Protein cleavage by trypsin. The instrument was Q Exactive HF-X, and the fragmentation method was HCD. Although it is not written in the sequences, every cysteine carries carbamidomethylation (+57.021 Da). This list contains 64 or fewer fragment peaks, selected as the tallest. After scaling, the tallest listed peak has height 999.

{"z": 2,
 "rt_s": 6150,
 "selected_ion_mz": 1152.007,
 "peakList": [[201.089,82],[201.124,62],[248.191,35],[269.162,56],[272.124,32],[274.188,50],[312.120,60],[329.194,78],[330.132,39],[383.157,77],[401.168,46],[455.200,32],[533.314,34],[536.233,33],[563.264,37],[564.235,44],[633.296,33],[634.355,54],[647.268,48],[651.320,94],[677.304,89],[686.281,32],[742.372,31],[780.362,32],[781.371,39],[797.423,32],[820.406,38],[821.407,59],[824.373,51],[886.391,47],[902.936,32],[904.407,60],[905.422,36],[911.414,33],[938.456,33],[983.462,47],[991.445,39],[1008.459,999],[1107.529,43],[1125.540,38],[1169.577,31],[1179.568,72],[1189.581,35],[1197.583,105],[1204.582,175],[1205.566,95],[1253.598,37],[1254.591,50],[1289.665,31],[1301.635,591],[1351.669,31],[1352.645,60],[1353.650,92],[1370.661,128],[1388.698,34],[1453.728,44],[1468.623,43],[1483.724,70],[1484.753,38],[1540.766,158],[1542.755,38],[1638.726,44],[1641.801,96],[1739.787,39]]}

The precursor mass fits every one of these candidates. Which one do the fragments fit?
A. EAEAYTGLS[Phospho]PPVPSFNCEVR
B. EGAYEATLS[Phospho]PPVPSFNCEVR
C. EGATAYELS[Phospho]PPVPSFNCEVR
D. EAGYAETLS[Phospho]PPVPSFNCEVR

A - EAEAYTGLS[Phospho]PPVPSFNCEVR.

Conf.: almost certain, 99%
Fragment matches: 274.19 is y2; 563.26 is y4; 677.30 is y5; 824.37 is y6; 911.41 is y7; 1008.46 is y8; 1107.53 is y9; 1204.58 is y10; 1301.64 is y11; 651.32 is y11++; 1468.62 is y12; 1638.73 is y14; 1739.79 is y15; 201.09 is b2; 330.13 is b3; 401.17 is b4; 564.24 is b5; 991.45 is y8-NH3; 1370.66 is y12-H3PO4; 1483.72 is y13-H3PO4; 742.37 is y13-H3PO4++; 1540.77 is y14-H3PO4; 1641.80 is y15-H3PO4; 821.41 is y15-H3PO4++; 902.94 is y16-H3PO4++; 938.46 is y17-H3PO4++; 312.12 is b3-H2O; 383.16 is b4-H2O; 647.27 is b6-H2O; 904.41 is b9-H3PO4; 1197.58 is b12-H3PO4; 536.23 is a5; 272.12 is int(AEA)